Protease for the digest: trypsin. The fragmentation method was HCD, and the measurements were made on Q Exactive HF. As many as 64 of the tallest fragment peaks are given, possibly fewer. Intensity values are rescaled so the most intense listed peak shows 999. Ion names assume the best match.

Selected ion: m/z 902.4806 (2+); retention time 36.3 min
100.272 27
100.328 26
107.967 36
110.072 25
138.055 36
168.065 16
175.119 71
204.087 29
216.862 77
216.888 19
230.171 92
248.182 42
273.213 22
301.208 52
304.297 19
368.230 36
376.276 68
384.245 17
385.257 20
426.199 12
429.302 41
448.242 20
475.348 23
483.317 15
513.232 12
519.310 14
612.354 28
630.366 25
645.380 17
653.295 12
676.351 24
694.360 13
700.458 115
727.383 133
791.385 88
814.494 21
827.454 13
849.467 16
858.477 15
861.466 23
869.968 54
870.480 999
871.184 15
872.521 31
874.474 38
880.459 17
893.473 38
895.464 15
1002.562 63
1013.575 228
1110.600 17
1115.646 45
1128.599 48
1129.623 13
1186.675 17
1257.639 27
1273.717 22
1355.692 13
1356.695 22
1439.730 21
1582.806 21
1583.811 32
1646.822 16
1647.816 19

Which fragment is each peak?
  175.119 y1 +R
  385.257 y3 +PL
  1013.575 y10
  1128.599 y11 +N(deam)
  1257.639 y12 +E
  1356.695 y13 +V
  301.208 b1 +(tmt)-A
  448.242 b2 +M(ox)
  676.351 b4 +VE
  791.385 b5 +N(deam)
  368.230 y3-NH3
  1110.600 y11-H2O
  384.245 b2-CH4SO
  612.354 b4-CH4SO
  727.383 b5-CH4SO
  1355.692 b12-CH4SO
  273.213 a1
  519.310 a3
  870.480 parent-CH4SO^2+
  893.473 parent-H2O^2+
  230.171 tag ion

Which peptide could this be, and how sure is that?
(tmt)-AM(ox)VEN(deam)GGLVTSNPLR
Confidence: very strong, 99%

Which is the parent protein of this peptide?
Very long-chain specific acyl-CoA dehydrogenase, mitochondrial (Acadvl, P45953), residues 640 to 654.

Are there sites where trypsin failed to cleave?
None were missed.

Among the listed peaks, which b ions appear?
b1, b2, b4 and b5.